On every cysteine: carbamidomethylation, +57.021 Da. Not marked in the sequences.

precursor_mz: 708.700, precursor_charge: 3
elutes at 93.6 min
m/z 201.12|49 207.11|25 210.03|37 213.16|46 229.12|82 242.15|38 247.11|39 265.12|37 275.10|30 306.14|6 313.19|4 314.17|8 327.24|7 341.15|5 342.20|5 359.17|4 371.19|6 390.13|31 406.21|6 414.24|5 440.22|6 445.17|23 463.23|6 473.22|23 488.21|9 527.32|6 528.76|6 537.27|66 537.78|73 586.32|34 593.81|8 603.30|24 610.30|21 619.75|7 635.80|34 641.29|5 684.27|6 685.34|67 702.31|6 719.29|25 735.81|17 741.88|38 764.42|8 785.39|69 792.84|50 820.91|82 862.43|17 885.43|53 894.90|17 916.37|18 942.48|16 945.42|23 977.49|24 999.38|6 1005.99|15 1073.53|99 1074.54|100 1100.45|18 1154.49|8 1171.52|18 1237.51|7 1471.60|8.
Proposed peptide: LGALEASIVVPEPECNRGGR [very high]
Molecular formula: C89H150N28O30S | Calculated mass: 2123.0793 Da | Bonds covered: 10 of 19 | From protein: Protein F37C4.5 (F37C4.5, O44400)
Marked peaks:
y8: 945.42
y8(2+): 473.22
y10: 1171.52
y11(2+): 635.80
y12(2+): 685.34
y13(2+): 741.88
y14(2+): 785.39
y15(2+): 820.91
y16(2+): 885.43
y18(2+): 977.49
b3: 242.15
y6-NH3: 702.31
y10-NH3: 1154.49
internal-ALE: 314.17
internal-GALE: 371.19
Looks chimeric with: EYDMFAEHTCNDFGMQK, charge 3, m/z 708.28; its peaks: y3 406.21, y4 463.23, y9 1100.45, y10 1237.51

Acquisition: The sample derives from Caenorhabditis elegans. Experimental condition: material: whole worms; extract: tryptic digest of worm lysate. Proteolytic enzyme: trypsin. MS/MS acquired on Q Exactive.